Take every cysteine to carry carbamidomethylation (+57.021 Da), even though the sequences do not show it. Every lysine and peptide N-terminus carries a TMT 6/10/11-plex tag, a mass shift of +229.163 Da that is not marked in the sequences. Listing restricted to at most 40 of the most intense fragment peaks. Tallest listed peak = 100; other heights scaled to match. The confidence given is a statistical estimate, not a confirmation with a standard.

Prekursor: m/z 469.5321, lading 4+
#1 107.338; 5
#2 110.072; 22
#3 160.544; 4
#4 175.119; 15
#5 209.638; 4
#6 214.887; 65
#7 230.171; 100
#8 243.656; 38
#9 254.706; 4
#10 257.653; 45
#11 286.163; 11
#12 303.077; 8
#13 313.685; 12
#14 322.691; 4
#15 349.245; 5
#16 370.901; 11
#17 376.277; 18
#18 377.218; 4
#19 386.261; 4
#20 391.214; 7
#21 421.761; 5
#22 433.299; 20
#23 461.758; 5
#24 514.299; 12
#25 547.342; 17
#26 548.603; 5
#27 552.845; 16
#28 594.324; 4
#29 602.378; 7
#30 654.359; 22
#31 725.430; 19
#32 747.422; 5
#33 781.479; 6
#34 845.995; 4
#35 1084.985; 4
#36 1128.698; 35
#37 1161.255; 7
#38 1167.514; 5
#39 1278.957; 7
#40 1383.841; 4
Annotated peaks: 376.277 = y1 +K, 433.299 = y2 +G, 547.342 = y3 +N, 747.422 = y5 +AE, 552.845 = y6++ +K, 602.378 = y7++ +V, 514.299 = b2 +FH, 257.653 = b2++, 286.163 = b3++ +G, 1128.698 = b6 +TVK, 654.359 = b4-H2O, 377.218 = b5-H2O++, 349.245 = a1, 110.072 = immonium H, 230.171 = tag ion
Hits:
1) FHGTVKAENGK (confidence 99%)
Modifications: only the fixed ones
Molecular formula: C76[13C]12H142N19[15N]3O22
Error: +0.5 ppm
Explained intensity: 57%
Source protein: Glyceraldehyde-3-phosphate dehydrogenase (GAPDH, P04406)
Residues: 56-66
Neutral mass: 1874.099 Da
Order taken from the database: F1-H2, A7-E8

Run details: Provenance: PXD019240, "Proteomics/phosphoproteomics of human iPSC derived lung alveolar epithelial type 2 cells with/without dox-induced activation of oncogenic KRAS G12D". Source species: Homo sapiens. Conditions of this sample: strain: iPSC line with NKX2-1 GFP and SFTPC tdTomato reporters; material: iPSC-derived alveolar epithelial type 2 cells; genotype: doxycycline-inducible KRAS G12D in AAVS1; extract: whole proteome; tmt mix: doxycycline vs vehicle. Enzymatic digestion was performed using trypsin. Measurements were performed with Q Exactive HF-X as the instrument. Fragment peaks have been charge-reduced to 1+ wherever their charge could be determined.